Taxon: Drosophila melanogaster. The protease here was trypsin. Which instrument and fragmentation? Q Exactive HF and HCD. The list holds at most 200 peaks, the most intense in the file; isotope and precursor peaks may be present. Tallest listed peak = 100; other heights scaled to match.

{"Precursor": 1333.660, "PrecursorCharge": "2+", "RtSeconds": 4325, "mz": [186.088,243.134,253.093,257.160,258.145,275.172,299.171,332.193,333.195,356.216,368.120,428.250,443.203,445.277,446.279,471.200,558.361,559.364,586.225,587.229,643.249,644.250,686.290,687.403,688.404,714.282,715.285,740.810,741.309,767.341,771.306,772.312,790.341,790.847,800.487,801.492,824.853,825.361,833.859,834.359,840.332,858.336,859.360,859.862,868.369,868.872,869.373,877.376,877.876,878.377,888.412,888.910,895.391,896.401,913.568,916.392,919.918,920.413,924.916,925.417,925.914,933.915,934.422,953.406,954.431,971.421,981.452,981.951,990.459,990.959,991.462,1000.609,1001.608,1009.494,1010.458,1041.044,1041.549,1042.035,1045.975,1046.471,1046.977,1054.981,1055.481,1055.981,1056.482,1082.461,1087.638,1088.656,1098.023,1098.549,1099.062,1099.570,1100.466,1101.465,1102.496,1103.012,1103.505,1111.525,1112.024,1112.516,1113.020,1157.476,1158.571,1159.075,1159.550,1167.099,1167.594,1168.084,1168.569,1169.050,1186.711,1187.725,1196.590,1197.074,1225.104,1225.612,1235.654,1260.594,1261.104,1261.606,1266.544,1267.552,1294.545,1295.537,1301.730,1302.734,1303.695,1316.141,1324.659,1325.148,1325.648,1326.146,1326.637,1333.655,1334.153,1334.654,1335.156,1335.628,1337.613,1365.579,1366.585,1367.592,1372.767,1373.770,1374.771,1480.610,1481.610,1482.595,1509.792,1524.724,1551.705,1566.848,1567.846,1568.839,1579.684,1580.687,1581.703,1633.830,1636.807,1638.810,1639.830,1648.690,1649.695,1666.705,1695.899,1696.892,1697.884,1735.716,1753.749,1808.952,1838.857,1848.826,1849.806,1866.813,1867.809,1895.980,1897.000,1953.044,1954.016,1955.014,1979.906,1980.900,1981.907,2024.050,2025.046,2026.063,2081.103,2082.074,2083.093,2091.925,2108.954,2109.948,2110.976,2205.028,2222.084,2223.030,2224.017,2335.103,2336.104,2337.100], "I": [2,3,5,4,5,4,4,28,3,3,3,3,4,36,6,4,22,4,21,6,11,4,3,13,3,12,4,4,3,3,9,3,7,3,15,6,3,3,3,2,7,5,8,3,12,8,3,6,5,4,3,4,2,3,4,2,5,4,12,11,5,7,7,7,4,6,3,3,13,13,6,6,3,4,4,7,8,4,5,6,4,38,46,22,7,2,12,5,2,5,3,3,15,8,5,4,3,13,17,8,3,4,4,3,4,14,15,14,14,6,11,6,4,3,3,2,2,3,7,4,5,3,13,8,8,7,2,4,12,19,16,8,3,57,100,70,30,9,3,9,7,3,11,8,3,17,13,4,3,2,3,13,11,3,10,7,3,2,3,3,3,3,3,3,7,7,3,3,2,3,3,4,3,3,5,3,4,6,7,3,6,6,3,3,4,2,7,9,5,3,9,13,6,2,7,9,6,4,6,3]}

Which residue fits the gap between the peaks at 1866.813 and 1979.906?
The gap equals 113.093 and corresponds to leucine or isoleucine (L/I), which has a residue mass of 113.084.

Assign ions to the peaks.
int(GQ) 186.088
int(IE) 243.134
int(DH) 253.093
y2-H2O 257.160
y2-NH3 258.145
y2 275.172
int(LGQ) 299.171
y3 332.193
y3 iso1 333.195
int(ILE) 356.216
int(DHD) 368.120
y4-NH3 428.250
a4 443.203
y4 445.277
y4 iso1 446.279
b4 471.200
y5 558.361
y5 iso1 559.364
b5 586.225
b5 iso1 587.229
b6 643.249
b6 iso1 644.250
a7 686.290
y6 687.403
y6 iso1 688.404
b7 714.282
b7 iso1 715.285
b14++ 740.810
b14++ iso1 741.309
b8 771.306
b8 iso1 772.312
b15++ 790.341
b15++ iso1 790.847
y7 800.487
y7 iso1 801.492
b16-H2O++ 824.853
b16-H2O++ iso1 825.361
b16++ 833.859
b16++ iso1 834.359
b9-H2O 840.332
b9 858.336
b17-H2O++ 868.369
b17-H2O++ iso1 868.872
b17-H2O++ iso2 869.373
b17++ 877.376
b17++ iso1 877.876
b17++ iso2 878.377
y8 913.568
b18-H2O++ 924.916
b18-H2O++ iso1 925.417
b18-H2O++ iso2 925.914
b18++ 933.915
b18++ iso1 934.422
b10-H2O 953.406
b10 971.421
b19-H2O++ 981.452
b19-H2O++ iso1 981.951
b19++ 990.459
b19++ iso1 990.959
b19++ iso2 991.462
y9 1000.609
y9 iso1 1001.608
y20++ 1041.044
y20++ iso1 1041.549
b20-H2O++ 1045.975
b20-H2O++ iso1 1046.471
b20-H2O++ iso2 1046.977
b20++ 1054.981
b20++ iso1 1055.481
b20++ iso2 1055.981
b20++ iso3 1056.482
b11-H2O 1082.461
y10 1087.638
y21++ 1098.549
b11 1100.466
b11 iso1 1101.465
b21++ 1111.525
b21++ iso1 1112.024
b21++ iso2 1112.516
b21++ iso3 1113.020
y22-NH3++ 1158.571
y22-NH3++ iso1 1159.075
y22++ 1167.099
y22++ iso1 1167.594
y11 1186.711
b24++ 1260.594
b24++ iso1 1261.104
b24++ iso2 1261.606
a12 1266.544
a12 iso1 1267.552
b12 1294.545
y12 1301.730
y12 iso1 1302.734
parent-H2O++ 1324.659
parent++ 1333.655
parent++ iso1 1334.153
parent++ iso2 1334.654
parent++ iso3 1335.156
b13 1365.579
b13 iso1 1366.585
b13 iso2 1367.592
y13 1372.767
y13 iso1 1373.770
y13 iso2 1374.771
b14 1480.610
b14 iso1 1481.610
y14 1566.848
y14 iso1 1567.846
y14 iso2 1568.839
b15 1579.684
b15 iso1 1580.687
b15 iso2 1581.703
b16-H2O 1648.690
b16-H2O iso1 1649.695
b16 1666.705
y15 1695.899
y15 iso1 1696.892
y15 iso2 1697.884
b17-H2O 1735.716
b17 1753.749
b18-H2O 1848.826
b18 1866.813
b18 iso1 1867.809
y18 1953.044
b19 1979.906
b19 iso1 1980.900
b19 iso2 1981.907
y19 2024.050
y19 iso1 2025.046
y19 iso2 2026.063
y20 2081.103
b20 2108.954
b20 iso1 2109.948
b22 2335.103
b22 iso1 2336.104
b22 iso2 2337.100

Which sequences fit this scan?
- AFDHDGAGSIEH[Carbamidomethyl]ADVSSILEILGQK | fairly high, 90%

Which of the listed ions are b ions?
b4, b5, b6, b7, b8, b9, b10, b11, b12, b13, b14, b15, b16, b17, b18, b19, b20, b21, b22 and b24.

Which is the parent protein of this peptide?
RH03361p (TpnC4, Q8SZM6), residues 20 to 44.

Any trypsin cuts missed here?
No missed cleavages.